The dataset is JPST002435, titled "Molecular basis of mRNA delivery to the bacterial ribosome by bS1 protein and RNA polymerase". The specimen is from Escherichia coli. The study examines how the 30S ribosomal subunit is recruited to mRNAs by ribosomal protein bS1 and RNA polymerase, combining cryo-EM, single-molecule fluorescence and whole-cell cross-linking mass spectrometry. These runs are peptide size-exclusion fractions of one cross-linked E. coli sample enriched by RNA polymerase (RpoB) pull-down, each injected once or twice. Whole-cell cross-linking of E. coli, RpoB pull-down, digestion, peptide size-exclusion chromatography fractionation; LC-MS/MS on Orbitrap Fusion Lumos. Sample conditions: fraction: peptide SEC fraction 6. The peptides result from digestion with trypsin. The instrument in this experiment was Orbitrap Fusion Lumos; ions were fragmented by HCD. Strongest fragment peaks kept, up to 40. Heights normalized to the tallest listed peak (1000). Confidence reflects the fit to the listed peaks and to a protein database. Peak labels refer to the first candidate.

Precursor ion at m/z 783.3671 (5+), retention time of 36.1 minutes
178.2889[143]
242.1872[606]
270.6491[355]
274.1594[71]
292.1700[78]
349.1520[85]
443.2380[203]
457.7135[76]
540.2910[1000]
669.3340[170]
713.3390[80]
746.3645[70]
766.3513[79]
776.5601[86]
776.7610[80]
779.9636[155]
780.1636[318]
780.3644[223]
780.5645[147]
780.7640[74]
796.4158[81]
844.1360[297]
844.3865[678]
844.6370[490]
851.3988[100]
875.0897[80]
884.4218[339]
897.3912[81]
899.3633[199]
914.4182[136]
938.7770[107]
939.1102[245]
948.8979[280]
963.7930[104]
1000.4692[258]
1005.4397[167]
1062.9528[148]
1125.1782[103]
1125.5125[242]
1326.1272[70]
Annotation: y4 = 443.2380, y5 = 540.2910, y5 2+ = 270.6491, y6 = 669.3340, y8 = 914.4182, y8 2+ = 457.7135, b15 2+ = 899.3633, b16 2+ = 948.8979, b17 2+ = 1005.4397, b18 2+ = 1062.9528, b22 3+ = 851.3988, b23 2+ = 1326.1272, b23 3+ = 884.4218, b24 3+ = 938.7770, b26 3+ = 1000.4692, b29 3+ = 1125.1782, y7-NH3 = 766.3513, y8-NH3 = 897.3912, parent-NH3 5+ = 779.9636, int(YGQ) = 349.1520, parent-NH3 5+ isotope = 780.1636, parent-NH3 5+ 2nd isotope = 780.3644, parent-NH3 5+ 3rd isotope = 780.5645, b24 3+ isotope = 939.1102, b29 3+ isotope = 1125.5125
Peptide: TREGNDFYHEMTDSNVIDKVSLVYGQMNEPPGNR, probability 90%
Error: +3.8 ppm | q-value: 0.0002 | From protein: ATP synthase subunit beta (atpD, P0ABB6) | Residues: 184-217 | Taxon: Escherichia coli | Observed mass: 3911.799 Da